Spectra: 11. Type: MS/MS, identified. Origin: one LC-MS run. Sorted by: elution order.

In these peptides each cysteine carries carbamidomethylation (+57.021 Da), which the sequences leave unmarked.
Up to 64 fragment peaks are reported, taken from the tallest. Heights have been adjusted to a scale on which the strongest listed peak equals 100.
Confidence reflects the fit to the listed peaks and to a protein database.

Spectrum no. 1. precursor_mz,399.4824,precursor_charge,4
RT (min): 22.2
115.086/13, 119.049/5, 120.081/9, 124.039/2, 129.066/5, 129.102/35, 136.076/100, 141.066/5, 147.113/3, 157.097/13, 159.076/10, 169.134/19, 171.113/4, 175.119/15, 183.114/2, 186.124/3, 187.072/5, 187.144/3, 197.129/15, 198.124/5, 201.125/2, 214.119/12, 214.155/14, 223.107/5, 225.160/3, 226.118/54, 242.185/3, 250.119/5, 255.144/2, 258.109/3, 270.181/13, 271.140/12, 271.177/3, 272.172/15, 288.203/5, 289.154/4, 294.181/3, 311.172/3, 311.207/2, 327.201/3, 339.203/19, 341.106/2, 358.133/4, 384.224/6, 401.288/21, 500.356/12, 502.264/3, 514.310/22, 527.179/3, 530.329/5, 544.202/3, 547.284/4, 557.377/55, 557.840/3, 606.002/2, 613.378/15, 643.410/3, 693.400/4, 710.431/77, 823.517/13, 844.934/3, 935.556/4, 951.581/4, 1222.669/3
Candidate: LGVNYPQIPVNKPR [secure]
Calculated monoisotopic mass: 1593.8991 Da
Share of listed intensity explained: 67%
Order not fixed by the main ion series: L1-G2, N11-K12
Ion assignments: y1 at 175.12, y2 at 272.17, y4 at 514.31, y5 at 613.38, y6 at 710.43, y7 at 823.52, y8 at 951.58, b2 at 171.11, b3 at 270.18, b4 at 384.22, b5 at 547.28, y2-NH3 at 255.14, y6-NH3 at 693.40, a3 at 242.19, GV-CO internal at 129.10, GV internal at 157.10, PV-CO internal at 169.13, VN-CO internal at 186.12, PV internal at 197.13, PQ-CO internal at 198.12, VN internal at 214.12, PQ internal at 226.12, GVN internal at 271.14, PVN internal at 311.17, PQI internal at 339.20, YPQI internal at 502.26, Imm-Y at 136.08

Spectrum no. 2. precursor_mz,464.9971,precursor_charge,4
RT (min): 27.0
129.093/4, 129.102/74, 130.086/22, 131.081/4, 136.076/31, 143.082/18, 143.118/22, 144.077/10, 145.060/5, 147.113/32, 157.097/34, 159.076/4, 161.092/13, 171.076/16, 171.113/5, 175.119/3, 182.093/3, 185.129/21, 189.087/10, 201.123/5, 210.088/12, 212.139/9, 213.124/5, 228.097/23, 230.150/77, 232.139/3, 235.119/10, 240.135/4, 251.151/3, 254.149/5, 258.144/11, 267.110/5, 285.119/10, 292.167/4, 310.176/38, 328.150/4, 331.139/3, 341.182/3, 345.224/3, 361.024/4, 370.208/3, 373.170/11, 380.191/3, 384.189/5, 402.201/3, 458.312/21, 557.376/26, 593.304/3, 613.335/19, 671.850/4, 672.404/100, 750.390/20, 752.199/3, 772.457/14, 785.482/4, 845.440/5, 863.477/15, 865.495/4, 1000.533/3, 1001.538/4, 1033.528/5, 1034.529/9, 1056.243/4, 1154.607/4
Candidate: VGSTGLSTGPHLHFGVYK [secure]
Calculated monoisotopic mass: 1855.9581 Da
Share of listed intensity explained: 38%
Order not fixed by the main ion series: V1-G2, S3-G5, S7-T8, G9-P10, F14-V16
Ion assignments: y1 at 147.11, y2 at 310.18, y5 at 613.34, y6 at 750.39, y7 at 863.48, y8 at 1000.53, y10 at 1154.61, y12++ at 671.85, b2 at 157.10, b5 at 402.20, y1-NH3 at 130.09, y2-H2O at 292.17, b5-H2O at 384.19, a2 at 129.10, GLS-H2O internal at 240.14, GLS internal at 258.14, Imm-Y at 136.08, y8 isotope at 1001.54

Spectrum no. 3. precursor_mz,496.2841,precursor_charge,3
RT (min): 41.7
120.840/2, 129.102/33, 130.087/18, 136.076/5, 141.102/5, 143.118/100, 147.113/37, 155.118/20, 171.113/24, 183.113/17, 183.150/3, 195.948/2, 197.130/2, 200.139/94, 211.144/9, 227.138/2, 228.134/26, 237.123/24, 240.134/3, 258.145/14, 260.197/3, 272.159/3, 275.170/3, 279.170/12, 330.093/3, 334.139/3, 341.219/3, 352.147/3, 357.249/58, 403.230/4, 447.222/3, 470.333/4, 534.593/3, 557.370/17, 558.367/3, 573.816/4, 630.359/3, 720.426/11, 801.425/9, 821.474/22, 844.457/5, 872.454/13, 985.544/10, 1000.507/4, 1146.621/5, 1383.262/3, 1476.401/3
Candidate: NIIPVRDYLGAQK [probable]
Calculated monoisotopic mass: 1485.8304 Da
Share of listed intensity explained: 38%
Order not fixed by the main ion series: N1-I2, P4-L9, G10-A11
Ion assignments: y1 at 147.11, y2 at 275.17, y4 at 403.23, y10 at 1146.62, y10++ at 573.82, y11++ at 630.36, b2 at 228.13, b3 at 341.22, y1-H2O at 129.10, y1-NH3 at 130.09, y2-NH3 at 258.15, a2 at 200.14, Imm-Y at 136.08

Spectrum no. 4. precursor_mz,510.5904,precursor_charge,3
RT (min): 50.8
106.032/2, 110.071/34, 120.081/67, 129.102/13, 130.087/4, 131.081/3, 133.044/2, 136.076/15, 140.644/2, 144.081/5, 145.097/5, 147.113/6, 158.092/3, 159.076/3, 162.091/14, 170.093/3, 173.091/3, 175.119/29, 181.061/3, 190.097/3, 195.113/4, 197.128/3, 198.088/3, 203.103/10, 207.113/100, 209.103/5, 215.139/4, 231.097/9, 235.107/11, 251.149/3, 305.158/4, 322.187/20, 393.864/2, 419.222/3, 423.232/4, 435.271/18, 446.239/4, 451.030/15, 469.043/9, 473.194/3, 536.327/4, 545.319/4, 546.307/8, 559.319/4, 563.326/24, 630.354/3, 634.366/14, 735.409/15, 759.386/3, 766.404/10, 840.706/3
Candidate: ASAENALNEAINNAK [probable]
Calculated monoisotopic mass: 1528.7481 Da
Share of listed intensity explained: 9%
Order not fixed by the main ion series: A1-S2, A3-N5, A6-N8, N12-A14
Ion assignments: y1 at 147.11, y4 at 446.24, y5 at 559.32, y6 at 630.35, y7 at 759.39, b2 at 159.08, b5 at 473.19, y1-H2O at 129.10, y1-NH3 at 130.09, a2 at 131.08

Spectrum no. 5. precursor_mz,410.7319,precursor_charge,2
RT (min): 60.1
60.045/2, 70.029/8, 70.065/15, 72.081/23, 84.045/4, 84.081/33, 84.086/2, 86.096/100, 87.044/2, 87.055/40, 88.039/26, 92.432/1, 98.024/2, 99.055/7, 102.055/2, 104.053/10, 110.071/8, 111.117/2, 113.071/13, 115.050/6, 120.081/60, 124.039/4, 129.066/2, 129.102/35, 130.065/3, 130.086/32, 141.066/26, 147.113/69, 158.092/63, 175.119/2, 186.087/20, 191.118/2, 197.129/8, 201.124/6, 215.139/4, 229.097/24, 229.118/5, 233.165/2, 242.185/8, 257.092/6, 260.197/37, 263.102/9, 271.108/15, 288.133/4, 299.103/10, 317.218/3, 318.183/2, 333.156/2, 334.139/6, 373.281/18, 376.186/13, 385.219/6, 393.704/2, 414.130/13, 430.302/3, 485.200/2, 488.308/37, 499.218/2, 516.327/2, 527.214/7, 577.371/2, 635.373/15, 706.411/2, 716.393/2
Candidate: NAFDILK [secure]
Calculated monoisotopic mass: 819.4491 Da
Share of listed intensity explained: 70%
Order not fixed by the main ion series: none
Ion assignments: y1 at 147.11, y2 at 260.20, y3 at 373.28, y4 at 488.31, y5 at 635.37, y6 at 706.41, b2 at 186.09, b3 at 333.16, y1-H2O at 129.10, y1-NH3 at 130.09, y2-H2O at 242.19, a1 at 87.06, a2 at 158.09, DI-CO internal at 201.12, DI internal at 229.12, FD internal at 263.10, AFD internal at 334.14, FDI internal at 376.19, Imm-K-NH3 at 84.08, Imm-L/I at 86.10, Imm-D at 88.04, Imm-F at 120.08

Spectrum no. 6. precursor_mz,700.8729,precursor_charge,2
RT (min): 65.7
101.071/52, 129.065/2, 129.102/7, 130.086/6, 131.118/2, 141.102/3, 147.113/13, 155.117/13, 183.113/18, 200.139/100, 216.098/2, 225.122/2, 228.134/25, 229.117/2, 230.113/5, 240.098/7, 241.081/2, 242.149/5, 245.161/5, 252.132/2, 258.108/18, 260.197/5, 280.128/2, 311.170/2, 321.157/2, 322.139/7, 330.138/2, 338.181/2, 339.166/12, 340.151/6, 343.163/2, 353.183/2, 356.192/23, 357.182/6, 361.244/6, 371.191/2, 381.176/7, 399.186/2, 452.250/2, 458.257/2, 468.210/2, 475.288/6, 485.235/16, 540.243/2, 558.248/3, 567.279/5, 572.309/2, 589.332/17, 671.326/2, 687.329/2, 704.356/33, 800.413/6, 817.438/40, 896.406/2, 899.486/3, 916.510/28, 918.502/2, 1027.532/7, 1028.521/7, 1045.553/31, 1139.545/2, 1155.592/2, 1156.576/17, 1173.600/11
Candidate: NLQEVLDNNTLK [secure]
Calculated monoisotopic mass: 1399.7307 Da
Share of listed intensity explained: 85%
Order not fixed by the main ion series: N1-L2
Ion assignments: y1 at 147.11, y2 at 260.20, y3 at 361.24, y4 at 475.29, y5 at 589.33, y6 at 704.36, y7 at 817.44, y8 at 916.51, y9 at 1045.55, y10 at 1173.60, b2 at 228.13, b3 at 356.19, b4 at 485.24, y1-H2O at 129.10, y1-NH3 at 130.09, y4-NH3 at 458.26, y5-NH3 at 572.31, y6-NH3 at 687.33, y7-NH3 at 800.41, y8-NH3 at 899.49, y9-H2O at 1027.53, y9-NH3 at 1028.52, y10-H2O at 1155.59, y10-NH3 at 1156.58, b3-H2O at 338.18, b3-NH3 at 339.17, b4-NH3 at 468.21, b5-NH3 at 567.28, a2 at 200.14, NT internal at 216.10, EV internal at 229.12, QE-CO internal at 230.11, QE-H2O internal at 240.10, LQ internal at 242.15, QE internal at 258.11, NNT internal at 330.14, LDN internal at 343.16, LQE-H2O internal at 353.18, LQE internal at 371.19, Imm-Q at 101.07

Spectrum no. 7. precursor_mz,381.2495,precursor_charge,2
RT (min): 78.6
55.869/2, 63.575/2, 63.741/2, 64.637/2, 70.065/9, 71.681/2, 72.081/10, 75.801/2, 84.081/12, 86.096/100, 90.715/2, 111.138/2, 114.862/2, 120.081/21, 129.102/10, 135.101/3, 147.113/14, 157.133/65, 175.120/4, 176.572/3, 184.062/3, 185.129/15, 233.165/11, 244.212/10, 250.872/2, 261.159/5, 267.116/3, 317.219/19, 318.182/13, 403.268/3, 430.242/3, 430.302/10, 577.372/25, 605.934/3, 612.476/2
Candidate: ALFLGLK [probable]
Calculated monoisotopic mass: 760.4847 Da
Share of listed intensity explained: 81%
Order not fixed by the main ion series: A1-L2, G5-L6
Ion assignments: y1 at 147.11, y3 at 317.22, y4 at 430.30, y5 at 577.37, b2 at 185.13, y1-H2O at 129.10, a2 at 157.13, LF-CO internal at 233.17, LF internal at 261.16, FLG internal at 318.18, Imm-K-NH3 at 84.08, Imm-L/I at 86.10, Imm-F at 120.08

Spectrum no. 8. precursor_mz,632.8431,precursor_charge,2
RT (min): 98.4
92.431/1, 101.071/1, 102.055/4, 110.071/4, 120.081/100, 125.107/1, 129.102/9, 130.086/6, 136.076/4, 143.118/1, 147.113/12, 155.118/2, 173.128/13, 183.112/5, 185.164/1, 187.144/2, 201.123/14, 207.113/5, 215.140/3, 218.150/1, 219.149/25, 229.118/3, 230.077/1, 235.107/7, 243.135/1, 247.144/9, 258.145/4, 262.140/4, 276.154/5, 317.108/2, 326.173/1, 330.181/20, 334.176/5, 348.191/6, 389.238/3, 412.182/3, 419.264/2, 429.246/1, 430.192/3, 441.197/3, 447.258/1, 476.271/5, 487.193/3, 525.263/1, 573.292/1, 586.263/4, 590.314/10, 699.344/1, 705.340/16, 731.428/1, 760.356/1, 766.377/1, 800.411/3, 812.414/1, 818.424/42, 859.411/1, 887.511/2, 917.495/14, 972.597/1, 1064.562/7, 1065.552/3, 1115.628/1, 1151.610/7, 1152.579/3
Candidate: LSFVLDNSLEK [secure]
Calculated monoisotopic mass: 1263.6711 Da
Share of listed intensity explained: 86%
Order not fixed by the main ion series: L1-S2
Ion assignments: y1 at 147.11, y2 at 276.15, y3 at 389.24, y4 at 476.27, y5 at 590.31, y6 at 705.34, y7 at 818.42, y8 at 917.50, y9 at 1064.56, b2 at 201.12, b3 at 348.19, b4 at 447.26, y1-H2O at 129.10, y1-NH3 at 130.09, y2-H2O at 258.15, y5-NH3 at 573.29, y7-H2O at 800.41, b2-H2O at 183.11, b3-H2O at 330.18, b4-H2O at 429.25, b8-NH3 at 859.41, a2 at 173.13, a4 at 419.26, SF-CO internal at 207.11, LE-CO internal at 215.14, FV-CO internal at 219.15, LD internal at 229.12, DN internal at 230.08, SF internal at 235.11, LE internal at 243.14, FV internal at 247.14, DNS internal at 317.11, SFV internal at 334.18, LDNS internal at 430.19, Imm-E at 102.06, Imm-F at 120.08

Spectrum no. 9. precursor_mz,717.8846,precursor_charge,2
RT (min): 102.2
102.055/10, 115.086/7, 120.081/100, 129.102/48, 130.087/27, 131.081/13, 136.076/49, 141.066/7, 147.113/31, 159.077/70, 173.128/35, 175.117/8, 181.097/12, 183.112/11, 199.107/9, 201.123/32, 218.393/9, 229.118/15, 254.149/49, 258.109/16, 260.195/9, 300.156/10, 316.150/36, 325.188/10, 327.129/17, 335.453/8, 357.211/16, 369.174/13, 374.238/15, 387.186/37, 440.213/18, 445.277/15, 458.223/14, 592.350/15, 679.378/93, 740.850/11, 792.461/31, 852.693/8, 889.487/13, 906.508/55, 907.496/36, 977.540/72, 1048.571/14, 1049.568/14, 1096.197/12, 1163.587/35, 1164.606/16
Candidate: ASLDAANLSFANIK [secure]
Calculated monoisotopic mass: 1433.7514 Da
Share of listed intensity explained: 81%
Order not fixed by the main ion series: A1-S2
Ion assignments: y1 at 147.11, y2 at 260.20, y3 at 374.24, y4 at 445.28, y5 at 592.35, y6 at 679.38, y7 at 792.46, y8 at 906.51, y9 at 977.54, y10 at 1048.57, y11 at 1163.59, b2 at 159.08, b4 at 387.19, b5 at 458.22, y1-H2O at 129.10, y1-NH3 at 130.09, y3-NH3 at 357.21, y8-NH3 at 889.49, b2-H2O at 141.07, b3-H2O at 254.15, b4-H2O at 369.17, b5-H2O at 440.21, a2 at 131.08, SL-CO internal at 173.13, SL-H2O internal at 183.11, SL internal at 201.12, LD internal at 229.12, DAA internal at 258.11, LDA internal at 300.16, SLD internal at 316.15, Imm-F at 120.08, y10 isotope at 1049.57

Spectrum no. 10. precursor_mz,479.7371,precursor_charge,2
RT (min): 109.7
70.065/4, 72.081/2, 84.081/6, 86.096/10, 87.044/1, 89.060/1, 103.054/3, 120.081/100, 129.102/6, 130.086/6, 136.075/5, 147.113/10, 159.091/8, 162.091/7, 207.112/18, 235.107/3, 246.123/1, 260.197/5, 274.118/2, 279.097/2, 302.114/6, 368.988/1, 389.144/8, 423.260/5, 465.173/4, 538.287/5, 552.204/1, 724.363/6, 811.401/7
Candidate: FSWDYLK [secure]
Calculated monoisotopic mass: 957.4596 Da
Share of listed intensity explained: 91%
Order not fixed by the main ion series: none
Ion assignments: y1 at 147.11, y2 at 260.20, y3 at 423.26, y4 at 538.29, y5 at 724.36, y6 at 811.40, b2 at 235.11, y1-H2O at 129.10, y1-NH3 at 130.09, a2 at 207.11, SW-CO internal at 246.12, SW internal at 274.12, DY internal at 279.10, WD internal at 302.11, SWD internal at 389.14, WDY internal at 465.17, Imm-K-NH3 at 84.08, Imm-L/I at 86.10, Imm-F at 120.08, Imm-Y at 136.08, Imm-W at 159.09

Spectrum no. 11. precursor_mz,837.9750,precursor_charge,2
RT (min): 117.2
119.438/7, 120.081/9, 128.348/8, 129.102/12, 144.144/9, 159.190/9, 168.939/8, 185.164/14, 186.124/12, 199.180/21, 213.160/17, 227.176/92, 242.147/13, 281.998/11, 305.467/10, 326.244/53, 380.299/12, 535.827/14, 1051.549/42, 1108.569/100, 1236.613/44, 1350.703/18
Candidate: ILVIQGPNLNMLGHR [probable]
Calculated monoisotopic mass: 1673.9399 Da
Share of listed intensity explained: 64%
Order not fixed by the main ion series: I4-Q5, P7-R15
Ion assignments: y9 at 1051.55, y10 at 1108.57, b2 at 227.18, b3 at 326.24, a2 at 199.18, LV-CO internal at 185.16, LV internal at 213.16

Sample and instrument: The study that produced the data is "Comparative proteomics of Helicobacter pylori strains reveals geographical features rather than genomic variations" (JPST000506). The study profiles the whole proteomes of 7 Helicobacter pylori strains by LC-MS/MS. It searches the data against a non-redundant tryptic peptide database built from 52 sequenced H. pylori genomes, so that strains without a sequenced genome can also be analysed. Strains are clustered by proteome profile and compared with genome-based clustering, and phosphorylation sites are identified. Experimental condition: organism: Helicobacter pylori. The protein sample was treated with trypsin for digestion.